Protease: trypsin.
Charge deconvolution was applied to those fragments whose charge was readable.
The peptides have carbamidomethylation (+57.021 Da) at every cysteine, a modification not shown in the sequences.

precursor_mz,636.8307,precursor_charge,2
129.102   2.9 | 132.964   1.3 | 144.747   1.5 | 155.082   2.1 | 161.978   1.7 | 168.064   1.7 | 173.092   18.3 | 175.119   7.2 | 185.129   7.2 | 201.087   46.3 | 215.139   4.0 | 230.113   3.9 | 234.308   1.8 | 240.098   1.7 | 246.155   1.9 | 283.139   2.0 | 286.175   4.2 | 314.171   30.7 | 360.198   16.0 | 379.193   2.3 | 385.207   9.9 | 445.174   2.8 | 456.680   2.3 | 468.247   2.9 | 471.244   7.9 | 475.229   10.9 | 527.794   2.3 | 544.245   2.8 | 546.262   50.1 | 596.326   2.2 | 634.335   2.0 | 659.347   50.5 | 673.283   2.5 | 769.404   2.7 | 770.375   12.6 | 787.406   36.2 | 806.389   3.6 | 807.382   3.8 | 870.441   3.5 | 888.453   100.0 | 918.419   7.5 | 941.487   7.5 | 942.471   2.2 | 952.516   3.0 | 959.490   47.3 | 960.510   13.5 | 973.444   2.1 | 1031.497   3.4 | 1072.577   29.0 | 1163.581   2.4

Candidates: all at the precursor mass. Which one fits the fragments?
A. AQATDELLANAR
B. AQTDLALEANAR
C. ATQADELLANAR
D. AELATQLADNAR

The answer is D. Looking at matched b and y ions, we get 3 for A, 3 for B, 4 for C and 13 for D.

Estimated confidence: high, 99%
Peak identities:
y1+: 175.119
y2+: 246.155
y3+: 360.198
y4+: 475.229
y5+: 546.262
y6+: 659.347
y7+: 787.406
y8+: 888.453
y9+: 959.490
y10+: 1072.577
b2+: 201.087
b3+: 314.171
b4+: 385.207
y7-NH3+: 770.375
y8-H2O+: 870.441
y9-H2O+: 941.487
y9-NH3+: 942.471
y9-H2O++: 471.244
b5-H2O+: 468.247
a2+: 173.092
a3+: 286.175
int(LA): 185.129
int(TQ): 230.113